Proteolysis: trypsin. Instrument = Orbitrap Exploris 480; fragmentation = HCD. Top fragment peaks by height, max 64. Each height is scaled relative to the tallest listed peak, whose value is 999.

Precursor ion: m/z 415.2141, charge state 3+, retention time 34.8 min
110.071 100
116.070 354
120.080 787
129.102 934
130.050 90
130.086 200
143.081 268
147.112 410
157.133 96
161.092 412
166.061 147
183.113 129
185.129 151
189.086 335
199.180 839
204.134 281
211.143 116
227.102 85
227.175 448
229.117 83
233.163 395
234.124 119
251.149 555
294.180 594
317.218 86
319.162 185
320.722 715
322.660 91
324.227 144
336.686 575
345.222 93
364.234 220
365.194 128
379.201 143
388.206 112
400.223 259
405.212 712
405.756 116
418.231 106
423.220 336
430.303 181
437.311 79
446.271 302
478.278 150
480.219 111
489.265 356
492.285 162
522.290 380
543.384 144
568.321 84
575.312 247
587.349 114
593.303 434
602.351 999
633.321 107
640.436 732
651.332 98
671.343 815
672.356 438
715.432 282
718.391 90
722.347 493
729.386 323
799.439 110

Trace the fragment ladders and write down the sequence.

The precursor is at m/z 415.2141, its charge is 3+, and its neutral mass is 1242.620 Da.

y series, C-terminal end first, starting from the mass of water plus a proton (19.018):
y1 147.112: +128.094 = K
y2 294.180: +147.068 = F
y3 423.220: +129.040 = E
y4 522.290: +99.070 = V
y5 651.332: +129.042 = E
Step from the last y ion to MH+: 592.30 = residues left unassigned

Stepping through the b ions from the N-terminus, beginning from a proton (1.007):
b2 251.149: +250.142 = a gap that fits H + L/I (order open)
b3 364.234: +113.085 = L/I
b ion 478.278: +114.044 = tentatively N, or G + G
b ion 593.303: +115.025 = D
b ion 722.347: +129.044 = E

That gives <250.142>L<114.044>DEVEFK; these steps do not settle the rest. Leu and Ile weigh the same, so both are written L.

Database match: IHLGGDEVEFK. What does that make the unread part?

IH weighs 250.143, for the gap of 250.142.
GG weighs 114.043, for the gap of 114.044.
Peptide mass: 1242.624 Da (calculated).

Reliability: almost certain, 99%
Peaks accounted for:
  110.071 Imm-H
  120.080 Imm-F
  129.102 y1-H2O
  130.086 y1-NH3
  147.112 y1
  251.149 b2
  294.180 y2
  364.234 b3
  365.194 internal HLGG
  405.212 y3-H2O
  423.220 y3
  478.278 b5
  522.290 y4
  593.303 b6
  633.321 y5-H2O
  651.332 y5
  722.347 b7